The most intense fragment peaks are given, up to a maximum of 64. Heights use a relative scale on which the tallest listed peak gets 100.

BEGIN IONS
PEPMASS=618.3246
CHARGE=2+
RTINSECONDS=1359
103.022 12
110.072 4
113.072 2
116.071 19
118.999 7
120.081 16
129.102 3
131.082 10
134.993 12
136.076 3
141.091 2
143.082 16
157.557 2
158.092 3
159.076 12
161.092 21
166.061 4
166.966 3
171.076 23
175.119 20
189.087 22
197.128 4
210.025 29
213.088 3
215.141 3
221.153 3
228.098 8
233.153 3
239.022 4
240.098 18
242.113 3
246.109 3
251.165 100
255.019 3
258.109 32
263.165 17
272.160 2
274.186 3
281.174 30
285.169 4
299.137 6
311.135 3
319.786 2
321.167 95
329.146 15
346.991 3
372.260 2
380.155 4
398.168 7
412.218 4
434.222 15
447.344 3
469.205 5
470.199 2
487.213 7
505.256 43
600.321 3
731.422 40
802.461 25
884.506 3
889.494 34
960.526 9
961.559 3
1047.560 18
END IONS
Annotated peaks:
175.119: y1
274.186: y2
434.222: y3
505.256: y4
731.422: y6
802.461: y7
889.494: y8
960.526: y9
1047.560: y10
189.087: b2
158.092: y1-NH3
171.076: b2-H2O
258.109: b3-H2O
329.146: b4-H2O
487.213: b6-H2O
161.092: a2
228.098: int SAS-H2O
246.109: int SAS
272.160: int SAL
Suggested sequence: STSASALLAC(cam)VR
Conf.: 99%
Molecular formula: C50H90N16O18S; Bonds covered: 9 of 11; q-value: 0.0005; Protein match: Talin rod domain-containing protein 1 (TLNRD1, Q9H1K6); Peptide ends: one end was not made by the enzyme; Stretches of unproven order: S1-T2

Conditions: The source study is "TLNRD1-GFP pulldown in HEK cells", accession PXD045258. The origin of the sample is Homo sapiens. Sample conditions: strain: HEK293T; material: cell lysate; genotype: transient expression of GFP-TLNRD1; treatment: GFP-TLNRD1 bait; medium: DMEM with 10% fetal bovine serum; extract: GFP-Trap pulldown. Protein cleavage by trypsin. Fragmentation by HCD; spectra measured on Orbitrap Fusion Lumos.